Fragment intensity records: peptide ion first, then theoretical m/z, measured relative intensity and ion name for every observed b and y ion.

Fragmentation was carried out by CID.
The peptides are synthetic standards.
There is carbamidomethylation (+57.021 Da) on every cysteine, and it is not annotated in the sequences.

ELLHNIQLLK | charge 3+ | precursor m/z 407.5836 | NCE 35
130.602 = 20 <y2++>, 147.113 = 102 <y1>, 251.173 = 61 <y4++>, 260.197 = 122 <y2>, 307.715 = 163 <y5++>, 360.706 = 102 <b6++>, 364.737 = 41 <y6++>, 373.281 = 673 <y3>
424.735 = 61 <b7++>, 433.266 = 591 <y7++>, 481.277 = 41 <b8++>, 489.808 = 347 <y8++>, 501.340 = 999 <y4>

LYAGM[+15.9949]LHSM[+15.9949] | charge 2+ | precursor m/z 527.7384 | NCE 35
166.053 = 30 <y1>, 253.085 = 30 <y2>, 277.155 = 320 <b2>, 348.192 = 80 <b3>, 390.144 = 130 <y3>, 445.215 = 30 <b8++>, 471.196 = 170 <y8++>, 503.228 = 70 <y4>
552.249 = 30 <b5>, 650.264 = 30 <y5>, 665.333 = 20 <b6>, 707.285 = 260 <y6>, 778.322 = 999 <y7>, 802.392 = 40 <b7>, 889.424 = 20 <b8>, 941.386 = 30 <y8>

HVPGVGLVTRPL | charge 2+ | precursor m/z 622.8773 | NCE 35
237.135 = 270 <b2>, 486.303 = 10 <y4>, 490.277 = 20 <b5>, 504.814 = 110 <y10++>, 508.804 = 40 <b10++>, 547.299 = 10 <b6>, 554.348 = 40 <y11++>, 557.330 = 60 <b11++>
585.372 = 20 <y5>, 660.383 = 10 <b7>, 755.477 = 30 <y7>, 1008.620 = 999 <y10>, 1016.600 = 20 <b10>

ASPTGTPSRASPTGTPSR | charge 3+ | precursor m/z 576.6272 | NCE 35
358.190 = 333 <y7++>, 507.254 = 333 <b11++>, 515.246 = 333 <b6>, 555.781 = 666 <b12++>, 558.791 = 500 <y11++>, 607.318 = 999 <y12++>, 657.842 = 500 <y13++>, 686.352 = 832 <y14++>
715.373 = 333 <y7>, 736.876 = 333 <y15++>, 785.403 = 999 <y16++>

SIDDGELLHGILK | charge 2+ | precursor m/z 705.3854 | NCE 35
201.123 = 10 <b2>, 260.197 = 140 <y2>, 316.150 = 60 <b3>, 340.726 = 50 <y6++>, 373.281 = 40 <y3>, 397.268 = 20 <y7++>, 430.302 = 390 <y4>, 431.177 = 140 <b4>
461.790 = 30 <y8++>, 488.199 = 10 <b5>, 490.738 = 180 <b9++>, 547.814 = 340 <y10++>, 567.361 = 549 <y5>, 605.327 = 999 <y11++>, 617.241 = 50 <b6>, 632.333 = 20 <b12++>
661.869 = 80 <y12++>, 680.445 = 440 <y6>, 730.325 = 80 <b7>, 793.529 = 430 <y7>, 843.409 = 50 <b8>, 922.572 = 120 <y8>, 979.594 = 500 <y9>, 980.468 = 480 <b9>
1037.490 = 80 <b10>, 1094.620 = 160 <y10>, 1150.574 = 390 <b11>, 1209.647 = 500 <y11>, 1263.658 = 350 <b12>

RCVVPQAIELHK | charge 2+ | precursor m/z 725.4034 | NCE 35
284.172 = 90 <y2>, 317.139 = 20 <b2>, 370.697 = 30 <b6++>, 397.256 = 150 <y3>, 406.216 = 90 <b7++>, 416.207 = 50 <b3>, 419.743 = 40 <y7++>, 462.758 = 140 <b8++>
515.276 = 420 <b4>, 526.298 = 110 <y4>, 527.279 = 280 <b9++>, 583.821 = 80 <b10++>, 612.329 = 70 <b5>, 639.382 = 80 <y5>, 647.353 = 20 <y11++>, 652.351 = 719 <b11++>
710.420 = 220 <y6>, 740.387 = 180 <b6>, 811.424 = 180 <b7>, 838.478 = 10 <y7>, 924.508 = 240 <b8>, 935.531 = 330 <y8>, 1034.599 = 30 <y9>, 1053.551 = 669 <b9>
1133.668 = 10 <y10>, 1166.635 = 999 <b10>, 1293.698 = 50 <y11>, 1303.694 = 90 <b11>